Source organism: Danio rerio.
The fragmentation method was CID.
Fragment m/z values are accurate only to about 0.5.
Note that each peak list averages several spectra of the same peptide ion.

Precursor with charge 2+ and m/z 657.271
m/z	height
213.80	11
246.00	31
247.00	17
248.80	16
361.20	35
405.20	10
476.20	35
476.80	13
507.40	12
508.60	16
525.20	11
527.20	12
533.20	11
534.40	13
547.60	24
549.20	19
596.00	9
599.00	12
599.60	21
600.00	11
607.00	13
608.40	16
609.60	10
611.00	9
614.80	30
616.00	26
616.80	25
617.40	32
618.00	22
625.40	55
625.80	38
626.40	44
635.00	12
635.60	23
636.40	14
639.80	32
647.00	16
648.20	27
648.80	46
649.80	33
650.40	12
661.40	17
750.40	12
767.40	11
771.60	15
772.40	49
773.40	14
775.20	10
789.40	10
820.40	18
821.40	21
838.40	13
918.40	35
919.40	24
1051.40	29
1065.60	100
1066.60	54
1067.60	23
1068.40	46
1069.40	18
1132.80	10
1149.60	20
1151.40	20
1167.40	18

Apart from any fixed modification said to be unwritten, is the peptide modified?
Yes: oxidation on M2 and oxidation on M3.

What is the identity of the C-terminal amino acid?
Lysine (K)

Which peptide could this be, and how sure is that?
TM(+15.99)M(+15.99)EQNADDVK (confidence 99%)

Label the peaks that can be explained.
ion	m/z
y9	1065.60
y9 isotope	1066.60
b9	1068.40
y4	476.20
y8	918.40
y3	361.20
y2	246.00
b9-NH3	1051.40
prec-H2O++	648.20
y8 isotope	919.40
b10	1167.40
b9 isotope	1069.40
y6	661.40
b7	838.40
y10++	607.00
b4	525.20
y9++	533.20
b6	767.40
y7	789.40

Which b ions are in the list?
b4, b6, b7, b9 and b10.

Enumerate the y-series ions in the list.
y2, y3, y4, y6, y7, y8, y9 and y10.

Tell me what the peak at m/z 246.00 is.
The ion observed at m/z 246.00 is y2. It represents the last 2 residues (VK), charge 1+.